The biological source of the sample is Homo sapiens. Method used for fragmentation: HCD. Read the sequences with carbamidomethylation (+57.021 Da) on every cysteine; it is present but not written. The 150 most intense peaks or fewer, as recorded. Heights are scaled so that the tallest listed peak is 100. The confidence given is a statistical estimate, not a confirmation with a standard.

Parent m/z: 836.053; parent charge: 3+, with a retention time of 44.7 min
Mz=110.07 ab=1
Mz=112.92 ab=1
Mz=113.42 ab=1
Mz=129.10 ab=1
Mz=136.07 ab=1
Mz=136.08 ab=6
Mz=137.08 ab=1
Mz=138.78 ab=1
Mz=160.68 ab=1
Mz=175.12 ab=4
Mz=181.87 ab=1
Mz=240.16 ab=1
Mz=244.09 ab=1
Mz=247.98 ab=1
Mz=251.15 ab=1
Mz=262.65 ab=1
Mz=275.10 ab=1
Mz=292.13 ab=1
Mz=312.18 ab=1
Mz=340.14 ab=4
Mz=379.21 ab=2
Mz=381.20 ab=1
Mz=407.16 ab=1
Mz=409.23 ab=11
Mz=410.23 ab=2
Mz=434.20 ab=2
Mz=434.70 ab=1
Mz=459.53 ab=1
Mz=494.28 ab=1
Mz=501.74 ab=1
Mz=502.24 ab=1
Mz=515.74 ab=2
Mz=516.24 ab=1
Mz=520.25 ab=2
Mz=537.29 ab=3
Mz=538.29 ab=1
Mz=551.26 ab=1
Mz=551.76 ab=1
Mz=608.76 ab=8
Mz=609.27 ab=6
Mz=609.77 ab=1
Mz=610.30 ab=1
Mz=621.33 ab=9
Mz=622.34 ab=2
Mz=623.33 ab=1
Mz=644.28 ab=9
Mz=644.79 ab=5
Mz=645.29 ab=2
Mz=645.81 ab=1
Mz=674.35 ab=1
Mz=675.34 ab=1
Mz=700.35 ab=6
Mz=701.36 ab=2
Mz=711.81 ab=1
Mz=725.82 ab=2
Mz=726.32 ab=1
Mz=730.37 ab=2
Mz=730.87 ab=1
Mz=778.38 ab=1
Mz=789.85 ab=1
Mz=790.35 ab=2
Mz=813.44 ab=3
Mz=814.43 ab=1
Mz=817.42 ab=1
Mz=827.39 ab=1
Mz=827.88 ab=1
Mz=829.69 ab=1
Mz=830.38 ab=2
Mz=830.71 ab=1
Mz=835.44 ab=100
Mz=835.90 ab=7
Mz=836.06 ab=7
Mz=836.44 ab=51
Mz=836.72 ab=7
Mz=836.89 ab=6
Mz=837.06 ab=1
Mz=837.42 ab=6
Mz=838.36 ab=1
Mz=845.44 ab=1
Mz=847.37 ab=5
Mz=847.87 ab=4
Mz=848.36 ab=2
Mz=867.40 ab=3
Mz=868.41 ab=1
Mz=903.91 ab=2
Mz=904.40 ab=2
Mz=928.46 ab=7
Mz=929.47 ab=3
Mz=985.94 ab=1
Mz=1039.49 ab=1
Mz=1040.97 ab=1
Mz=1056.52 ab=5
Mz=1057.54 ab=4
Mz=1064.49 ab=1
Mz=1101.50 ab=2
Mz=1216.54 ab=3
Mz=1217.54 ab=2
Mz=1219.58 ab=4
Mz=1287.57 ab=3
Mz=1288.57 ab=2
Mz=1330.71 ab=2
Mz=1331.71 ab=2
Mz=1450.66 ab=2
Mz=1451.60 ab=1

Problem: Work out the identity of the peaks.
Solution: y1 +R = 175.12 | y2 +H = 312.18 | y3 +P = 409.23 | y4 +Q = 537.29 | y5 +Y = 700.35 | y6 +L = 813.44 | y7 +D = 928.46 | y8 +Q = 1056.52 | y9 +Y = 1219.58 | y9++ = 610.30 | y10++ +A = 645.81 | b3 +SRH = 381.20 | b4 +L = 494.28 | b5 +E = 623.33 | b7 +ED = 867.40 | b7++ = 434.20 | b8++ +Y = 515.74 | b9 +A = 1101.50 | b9++ = 551.26 | b10 +D = 1216.54 | b10++ = 608.76 | b11 +A = 1287.57 | b11++ = 644.28 | b12 +Y = 1450.66 | b12++ = 725.82 | b13++ +Q = 789.85 | b14++ +D = 847.37 | b15++ +L = 903.91 | y4-NH3 = 520.25 | y8-NH3 = 1039.49 | b14-H2O++ = 838.36 | b17-NH3++ = 1040.97 | precursor-NH3+++ = 830.38 | precursor+++ = 836.06 | internal QD = 244.09 | internal HL = 251.15 | internal YQ = 292.13 | internal YQD = 407.16 | imm H = 110.07 | imm Y = 136.08 | imm Y 13C = 137.08 | y3 13C = 410.23 | b7++ 13C = 434.70 | b8++ 13C = 516.24 | y4 13C = 538.29 | b9++ 13C = 551.76 | b10++ 13C = 609.27 | b10++ 13C2 = 609.77 | b11++ 13C = 644.79 | b11++ 13C2 = 645.29 | y5 13C = 701.36 | b12++ 13C = 726.32 | y6 13C = 814.43 | precursor-NH3+++ 13C = 830.71 | b14++ 13C = 847.87 | b14++ 13C2 = 848.36 | b7 13C = 868.41 | y7 13C = 929.47 | b10 13C = 1217.54 | b11 13C = 1288.57

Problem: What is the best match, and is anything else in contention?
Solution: SRHLEEDYADAYQDLYQPHR
Est. probability: 99%

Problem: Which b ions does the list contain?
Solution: b3, b4, b5, b7, b8, b9, b10, b11, b12, b13, b14 and b15.

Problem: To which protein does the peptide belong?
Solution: Voltage-dependent L-type calcium channel subunit beta-3 (CACNB3, P54284), residues 422 to 441.